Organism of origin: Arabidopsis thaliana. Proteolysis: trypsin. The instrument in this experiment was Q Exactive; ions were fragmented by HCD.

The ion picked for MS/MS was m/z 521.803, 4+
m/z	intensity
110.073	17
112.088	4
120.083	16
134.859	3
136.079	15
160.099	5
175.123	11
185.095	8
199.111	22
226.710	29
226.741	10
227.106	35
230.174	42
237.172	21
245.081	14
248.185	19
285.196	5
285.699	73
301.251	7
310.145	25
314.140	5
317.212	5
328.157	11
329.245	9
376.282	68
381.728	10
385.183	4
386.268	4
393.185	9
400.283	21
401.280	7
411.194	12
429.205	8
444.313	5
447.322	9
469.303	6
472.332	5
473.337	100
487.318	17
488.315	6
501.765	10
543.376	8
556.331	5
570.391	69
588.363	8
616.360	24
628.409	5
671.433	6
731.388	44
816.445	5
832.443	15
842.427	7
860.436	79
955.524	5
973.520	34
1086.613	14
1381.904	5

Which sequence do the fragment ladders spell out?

The precursor appears at m/z 521.803 with charge 4+; its neutral mass is 2083.183 Da.

y ladder, read from the C-terminal end, beginning with water plus a proton (19.018):
y1 376.282: +357.264 = K(+229.16)
y2 473.337: +97.055 = P
y3 570.391: +97.054 = P
y4 671.433: +101.042 = T
From the final y ion to the whole peptide (MH+): 1412.76 = residues left unassigned

b ions: N-terminus first, starting mass one proton (1.007):
b1 329.245: +328.238 = V with the terminal +229.16
b2 400.283: +71.038 = A
b3 487.318: +87.035 = S
b4 616.360: +129.042 = E
b5 731.388: +115.028 = D
b6 860.436: +129.048 = E
b7 973.520: +113.084 = L/I
b8 1086.613: +113.093 = L/I

Across the two ladders, b 1086.613 to the complement of y 671.433: 327.15 = residues left unassigned

What the steps support is (+229.16)-VASEDELL[327.15 Da]TPPK(+229.16); they leave the rest open. L = Leu or Ile.

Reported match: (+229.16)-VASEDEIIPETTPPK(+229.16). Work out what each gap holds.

PET accounts for the 327.15 gap (calc. 327.143).
The peptide's calculated mass is 2083.145 Da.

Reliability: 0.99
Fragment matches:
m/z 199.11: int TP
m/z 227.11: int PE
m/z 230.17: cleaved tag
m/z 237.17: y2²⁺
m/z 245.08: int ED
m/z 285.70: y3²⁺
m/z 301.25: a1
m/z 310.15: int PET-H2O
m/z 328.16: int PET
m/z 329.25: b1
m/z 376.28: y1
m/z 400.28: b2
m/z 401.28: b2+i
m/z 429.21: int PETT
m/z 469.30: b3-H2O
m/z 473.34: y2
m/z 487.32: b3
m/z 488.32: b3+i
m/z 570.39: y3
m/z 588.36: a4
m/z 616.36: b4
m/z 671.43: y4
m/z 731.39: b5
m/z 832.44: a6
m/z 842.43: b6-H2O
m/z 860.44: b6
m/z 973.52: b7
m/z 1086.61: b8